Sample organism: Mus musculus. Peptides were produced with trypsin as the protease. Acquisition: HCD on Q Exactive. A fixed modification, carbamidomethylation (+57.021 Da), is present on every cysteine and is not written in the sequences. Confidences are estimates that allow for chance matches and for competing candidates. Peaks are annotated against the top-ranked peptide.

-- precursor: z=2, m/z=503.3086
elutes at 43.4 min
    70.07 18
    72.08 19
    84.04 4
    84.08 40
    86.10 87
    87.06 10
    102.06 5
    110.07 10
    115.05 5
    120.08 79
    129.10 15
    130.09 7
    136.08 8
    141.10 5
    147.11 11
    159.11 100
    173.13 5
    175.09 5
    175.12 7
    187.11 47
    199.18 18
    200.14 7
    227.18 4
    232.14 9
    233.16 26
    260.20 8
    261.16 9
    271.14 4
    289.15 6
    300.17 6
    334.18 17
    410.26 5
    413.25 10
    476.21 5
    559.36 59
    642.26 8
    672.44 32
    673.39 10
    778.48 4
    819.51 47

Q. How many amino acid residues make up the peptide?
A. The peptide is 8 residues long.

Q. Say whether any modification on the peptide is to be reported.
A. Yes, report a diglycine remnant of ubiquitin on K6.

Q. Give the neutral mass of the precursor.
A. A neutral mass of 1004.603 Da follows from (m/z − 1.00728) × 2.

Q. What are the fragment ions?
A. 147.11 (y1); 260.20 (y2); 559.36 (y4); 672.44 (y5); 819.51 (y6); 410.26 (y6²⁺); 187.11 (b2); 334.18 (b3); 129.10 (y1-H2O); 130.09 (y1-NH3); 159.11 (a2); 233.16 (FL-CO internal); 261.16 (FL internal); 300.17 (GK[GG] internal); 413.25 (LGK[GG] internal); 72.08 (Imm-V); 84.08 (Imm-K-NH3); 86.10 (Imm-L/I); 120.08 (Imm-F)

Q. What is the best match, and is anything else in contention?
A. SVFLGK[GG]IK (99%)

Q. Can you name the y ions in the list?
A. y1, y2, y4, y5 and y6.

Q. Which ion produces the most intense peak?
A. mz=159.11; ion=a2; description=the first 2 residues (SV), charge 1+, minus CO

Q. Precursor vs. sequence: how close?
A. The error is +0.8 ppm relative to the theoretical m/z of 503.3082.